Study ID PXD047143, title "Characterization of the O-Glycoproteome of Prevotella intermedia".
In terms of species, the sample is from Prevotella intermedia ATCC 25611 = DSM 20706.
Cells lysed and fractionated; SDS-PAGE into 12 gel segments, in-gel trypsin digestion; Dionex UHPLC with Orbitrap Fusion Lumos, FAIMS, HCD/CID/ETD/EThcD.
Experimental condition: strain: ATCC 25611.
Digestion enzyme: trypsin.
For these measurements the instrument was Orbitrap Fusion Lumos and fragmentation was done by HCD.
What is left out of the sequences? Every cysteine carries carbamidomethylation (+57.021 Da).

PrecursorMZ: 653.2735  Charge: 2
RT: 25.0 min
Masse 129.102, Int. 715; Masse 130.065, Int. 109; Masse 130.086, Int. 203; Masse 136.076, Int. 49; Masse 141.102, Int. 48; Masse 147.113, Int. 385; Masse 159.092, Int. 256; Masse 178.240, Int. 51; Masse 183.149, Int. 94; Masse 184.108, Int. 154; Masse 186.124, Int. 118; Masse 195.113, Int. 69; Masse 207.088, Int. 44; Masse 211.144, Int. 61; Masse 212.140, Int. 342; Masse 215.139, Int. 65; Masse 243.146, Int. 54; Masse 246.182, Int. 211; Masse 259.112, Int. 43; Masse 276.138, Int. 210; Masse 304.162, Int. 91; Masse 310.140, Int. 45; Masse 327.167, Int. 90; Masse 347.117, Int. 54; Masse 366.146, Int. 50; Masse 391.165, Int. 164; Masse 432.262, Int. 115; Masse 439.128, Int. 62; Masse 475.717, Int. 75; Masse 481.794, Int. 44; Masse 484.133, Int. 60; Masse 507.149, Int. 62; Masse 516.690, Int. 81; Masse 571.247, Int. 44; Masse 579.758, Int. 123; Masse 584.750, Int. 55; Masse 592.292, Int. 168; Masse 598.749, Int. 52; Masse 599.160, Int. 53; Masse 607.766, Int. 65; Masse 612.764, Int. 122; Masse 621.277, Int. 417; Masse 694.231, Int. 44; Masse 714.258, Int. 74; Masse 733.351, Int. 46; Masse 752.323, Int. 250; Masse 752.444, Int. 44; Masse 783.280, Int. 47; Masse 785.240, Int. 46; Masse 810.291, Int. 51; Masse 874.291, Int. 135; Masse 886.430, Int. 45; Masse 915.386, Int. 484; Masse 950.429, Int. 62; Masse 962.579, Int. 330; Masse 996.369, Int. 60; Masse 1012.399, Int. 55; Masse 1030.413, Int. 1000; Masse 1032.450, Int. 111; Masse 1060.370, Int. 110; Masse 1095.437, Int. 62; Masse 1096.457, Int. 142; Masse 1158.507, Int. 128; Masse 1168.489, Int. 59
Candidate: M(ox)KDYCCWVK
P(correct): 0.99
Formula: C56H84N14O16S3
Calculated mass: 1304.5352 Da
Error: -2.1 ppm
Backbone bonds with an ion: 8 of 8
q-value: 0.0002
Neutral mass: 1304.532 Da
Stretches of unproven order: none
Peak labels: 129.10 y1-H2O; 130.09 y1-NH3; 136.08 Y immonium; 147.11 y1; 159.09 W immonium; 212.14 b2-CH4SO; 246.18 y2; 259.11 b2-NH3; 276.14 b2; 327.17 b3-CH4SO; 347.12 CW internal; 391.17 b3; 432.26 y3; 439.13 DYC internal; 484.13 YCC internal; 507.15 CCW internal; 571.25 y8-NH3^2+; 579.76 y8^2+; 592.29 y4; 599.16 DYCC internal; 621.28 p-CH4SO^2+; 714.26 b5; 752.32 y5; 810.29 b6-CH4SO; 874.29 b6; 915.39 y6; 996.37 b7-CH4SO; 1012.40 y7-H2O; 1030.41 y7; 1060.37 b7; 1095.44 b8-CH4SO; 1158.51 y8